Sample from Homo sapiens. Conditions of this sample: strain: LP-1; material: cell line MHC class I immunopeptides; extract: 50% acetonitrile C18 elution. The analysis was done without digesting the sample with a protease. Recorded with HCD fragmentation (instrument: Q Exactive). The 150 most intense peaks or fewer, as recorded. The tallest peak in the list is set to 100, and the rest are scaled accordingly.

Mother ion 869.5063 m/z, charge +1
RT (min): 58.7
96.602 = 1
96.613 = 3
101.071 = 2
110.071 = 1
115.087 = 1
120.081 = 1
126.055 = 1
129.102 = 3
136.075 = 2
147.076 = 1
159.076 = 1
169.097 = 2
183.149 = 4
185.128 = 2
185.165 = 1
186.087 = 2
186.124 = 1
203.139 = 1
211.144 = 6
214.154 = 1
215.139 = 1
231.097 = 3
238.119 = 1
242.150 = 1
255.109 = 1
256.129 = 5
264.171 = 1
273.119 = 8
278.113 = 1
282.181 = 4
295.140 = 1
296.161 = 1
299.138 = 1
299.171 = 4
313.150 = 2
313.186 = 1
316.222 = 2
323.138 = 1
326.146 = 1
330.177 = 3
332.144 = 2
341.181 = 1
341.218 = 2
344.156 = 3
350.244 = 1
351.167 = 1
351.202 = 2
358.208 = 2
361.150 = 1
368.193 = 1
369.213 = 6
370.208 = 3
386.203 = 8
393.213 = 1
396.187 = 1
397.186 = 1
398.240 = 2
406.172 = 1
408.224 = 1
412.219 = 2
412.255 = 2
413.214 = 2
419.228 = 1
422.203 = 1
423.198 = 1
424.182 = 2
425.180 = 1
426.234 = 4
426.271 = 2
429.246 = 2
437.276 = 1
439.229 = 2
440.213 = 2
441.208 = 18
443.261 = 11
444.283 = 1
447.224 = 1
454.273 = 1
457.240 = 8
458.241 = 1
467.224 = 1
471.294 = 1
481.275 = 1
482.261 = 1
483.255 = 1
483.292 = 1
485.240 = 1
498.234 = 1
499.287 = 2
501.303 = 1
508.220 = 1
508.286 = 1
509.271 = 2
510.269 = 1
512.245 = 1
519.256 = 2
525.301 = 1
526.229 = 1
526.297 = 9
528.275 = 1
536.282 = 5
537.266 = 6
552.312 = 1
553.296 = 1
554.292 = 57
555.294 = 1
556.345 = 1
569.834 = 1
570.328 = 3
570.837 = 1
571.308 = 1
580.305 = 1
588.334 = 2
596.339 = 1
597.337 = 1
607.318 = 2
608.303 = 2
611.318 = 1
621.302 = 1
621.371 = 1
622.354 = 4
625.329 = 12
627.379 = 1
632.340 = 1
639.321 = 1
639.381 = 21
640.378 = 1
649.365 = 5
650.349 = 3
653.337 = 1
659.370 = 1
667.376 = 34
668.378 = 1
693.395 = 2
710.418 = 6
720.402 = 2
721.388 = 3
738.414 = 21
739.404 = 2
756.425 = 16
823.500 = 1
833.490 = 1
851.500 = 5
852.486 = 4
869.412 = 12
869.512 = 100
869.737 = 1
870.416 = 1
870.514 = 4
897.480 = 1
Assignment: LPASGQIAL
Match confidence: 99%
Mods: none
Chemical formula: C39H68N10O12
Calculated monoisotopic mass: 868.5018 Da
Error: -3.2 ppm
Backbone bonds with an ion: 8 of 8
Organism: Homo sapiens
Observed mass: 868.499 Da
Residues whose order the peaks leave open: none
Ion assignments: 101.07 imm Q | 159.08 internal AS | 169.10 internal PA | 183.15 a2 | 185.13 y2-H2O | 186.09 internal GQ | 203.14 y2 | 211.14 b2 | 214.15 internal QI-CO | 238.12 internal PAS-H2O | 242.15 internal QI | 255.11 internal SGQ-H2O | 256.13 internal PAS | 273.12 internal SGQ | 282.18 b3 | 299.17 internal GQI | 313.15 internal PASG | 313.19 internal QIA | 316.22 y3 | 341.22 a4 | 344.16 internal ASGQ | 351.20 b4-H2O | 369.21 b4 | 370.21 internal GQIA | 386.20 internal SGQI | 398.24 a5 | 408.22 b5-H2O | 426.23 b5 | 426.27 y4-H2O | 441.21 internal PASGQ | 444.28 y4 | 501.30 y5 | 526.30 a6 | 536.28 b6-H2O | 537.27 b6-NH3 | 554.29 b6 | 555.29 b6+i | 570.33 y6-H2O | 571.31 y6-NH3 | 588.33 y6 | 639.38 a7 | 649.37 b7-H2O | 650.35 b7-NH3 | 659.37 y7 | 667.38 b7 | 668.38 b7+i | 710.42 a8 | 720.40 b8-H2O | 721.39 b8-NH3 | 738.41 b8 | 739.40 y8-NH3 | 756.43 y8 | 851.50 precursor-H2O | 852.49 precursor-NH3 | 869.51 precursor | 870.51 precursor+i